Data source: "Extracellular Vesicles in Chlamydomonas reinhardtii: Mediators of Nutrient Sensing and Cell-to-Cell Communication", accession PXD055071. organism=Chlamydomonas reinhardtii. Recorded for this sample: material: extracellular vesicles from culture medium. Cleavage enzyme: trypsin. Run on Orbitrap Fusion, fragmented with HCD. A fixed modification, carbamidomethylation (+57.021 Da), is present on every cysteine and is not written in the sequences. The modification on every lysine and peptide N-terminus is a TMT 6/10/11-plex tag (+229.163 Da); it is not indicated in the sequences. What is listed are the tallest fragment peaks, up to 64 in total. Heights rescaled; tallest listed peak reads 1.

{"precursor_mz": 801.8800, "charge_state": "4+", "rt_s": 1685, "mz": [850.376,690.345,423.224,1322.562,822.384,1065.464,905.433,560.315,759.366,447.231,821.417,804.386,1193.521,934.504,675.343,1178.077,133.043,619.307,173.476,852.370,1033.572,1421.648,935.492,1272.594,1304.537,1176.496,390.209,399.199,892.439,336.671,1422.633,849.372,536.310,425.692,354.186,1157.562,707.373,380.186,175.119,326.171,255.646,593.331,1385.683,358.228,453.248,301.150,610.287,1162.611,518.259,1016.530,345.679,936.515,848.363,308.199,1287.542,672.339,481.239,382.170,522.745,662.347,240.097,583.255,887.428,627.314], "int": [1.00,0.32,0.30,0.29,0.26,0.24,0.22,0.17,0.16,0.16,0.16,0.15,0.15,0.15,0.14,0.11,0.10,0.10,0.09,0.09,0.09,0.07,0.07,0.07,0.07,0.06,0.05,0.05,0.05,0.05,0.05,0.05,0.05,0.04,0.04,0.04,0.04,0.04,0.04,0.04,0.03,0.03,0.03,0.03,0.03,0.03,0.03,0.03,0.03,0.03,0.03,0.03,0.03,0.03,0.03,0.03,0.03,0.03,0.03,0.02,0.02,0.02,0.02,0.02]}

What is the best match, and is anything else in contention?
{"QCTACPPLDLGGGNLVEQCTEDLGSQR": "99%"}

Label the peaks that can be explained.
133.043 = C(cam) immonium, 175.119 = y1, 308.199 = int. PPL, 326.171 = int. PLD, 358.228 = b1, 390.209 = y3, 423.224 = int. PPLD, 447.231 = y4, 518.259 = b2, 536.310 = int. PPLDL, 560.315 = y5, 593.331 = int. PPLDLG, 619.307 = b3, 662.347 = a4, 672.339 = b4-H2O, 675.343 = y6, 690.345 = b4, 804.386 = y7, 822.384 = a5, 850.376 = b5, 887.428 = y8-H2O, 905.433 = y8, 1065.464 = y9, 1157.562 = b8, 1176.496 = y10-NH3, 1178.077 = y22²⁺, 1193.521 = y10, 1272.594 = b9, 1322.562 = y11, 1385.683 = b10

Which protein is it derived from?
Mastigoneme-like protein (Q8LRM7), residues 1820 to 1846 (shared; other genes: 1).

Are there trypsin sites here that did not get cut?
Zero missed sites.